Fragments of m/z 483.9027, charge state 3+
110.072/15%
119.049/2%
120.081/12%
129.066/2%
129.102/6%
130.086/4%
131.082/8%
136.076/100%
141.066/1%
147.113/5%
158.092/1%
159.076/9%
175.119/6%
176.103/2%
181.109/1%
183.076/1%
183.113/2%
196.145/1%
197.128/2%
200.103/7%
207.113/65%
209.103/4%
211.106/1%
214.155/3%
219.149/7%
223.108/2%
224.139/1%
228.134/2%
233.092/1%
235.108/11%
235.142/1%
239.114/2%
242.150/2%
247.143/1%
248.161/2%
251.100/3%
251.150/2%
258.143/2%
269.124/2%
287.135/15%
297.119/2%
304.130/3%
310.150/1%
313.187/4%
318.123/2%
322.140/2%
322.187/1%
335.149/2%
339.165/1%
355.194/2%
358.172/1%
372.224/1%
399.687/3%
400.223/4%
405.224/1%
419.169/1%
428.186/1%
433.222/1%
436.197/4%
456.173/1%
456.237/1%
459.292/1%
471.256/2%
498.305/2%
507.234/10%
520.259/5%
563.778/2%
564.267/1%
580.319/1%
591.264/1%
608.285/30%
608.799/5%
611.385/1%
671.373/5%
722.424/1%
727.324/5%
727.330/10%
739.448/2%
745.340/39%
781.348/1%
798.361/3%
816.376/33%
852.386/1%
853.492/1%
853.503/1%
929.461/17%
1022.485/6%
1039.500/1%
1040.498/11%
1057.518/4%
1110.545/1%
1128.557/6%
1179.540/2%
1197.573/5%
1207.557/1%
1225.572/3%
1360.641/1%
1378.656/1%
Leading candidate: AYSAQLAHTATC(+57.02)R 99%
PTMs: carbamidomethylation on C12
Chemical formula: C60H96N20O20S
Calculated mass: 1448.6830 Da
Mass error: +2.2 ppm
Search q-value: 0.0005
Precursor neutral mass: 1448.686 Da
Assignments:
110.072 → H immonium
131.082 → internal-SA-CO
136.076 → Y immonium
141.066 → internal-SA-H2O
158.092 → y1-NH3
159.076 → internal-SA
175.119 → y1
181.109 → internal-AH-CO
200.103 → internal-AQ
207.113 → a2
209.103 → internal-AH
214.155 → internal-QL-CO
235.108 → b2
239.114 → internal-HT
242.150 → internal-QL
269.124 → internal-SAQ-H2O
287.135 → internal-SAQ
304.130 → b3-H2O
310.150 → internal-AHT
313.187 → internal-AQL
318.123 → y2-NH3
322.140 → b3
322.187 → internal-LAH
335.149 → y2
399.687 → y7-H2O(2+)
419.169 → y3-NH3
436.197 → y3
507.234 → y4
520.259 → y9-H2O(2+)
608.285 → y5
727.330 → y6-H2O
745.340 → y6
798.361 → y7-H2O
816.376 → y7
929.461 → y8
1039.500 → y9-H2O
1040.498 → y9-NH3
1057.518 → y9
1110.545 → y10-H2O
1128.557 → y10
1197.573 → y11-H2O
1360.641 → y12-H2O
1378.656 → y12

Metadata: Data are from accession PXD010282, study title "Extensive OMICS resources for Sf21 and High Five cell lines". The study covers Spodoptera frugiperda and Trichoplusia ni. Recorded for this sample: strain: Sf21; material: cells; extract: tryptic peptides, high pH reversed-phase prefractionated; method: MaxQuant Andromeda peak list, HCD FTMS. enzyme=trypsin. Note that fragments of known charge are reported as if singly charged.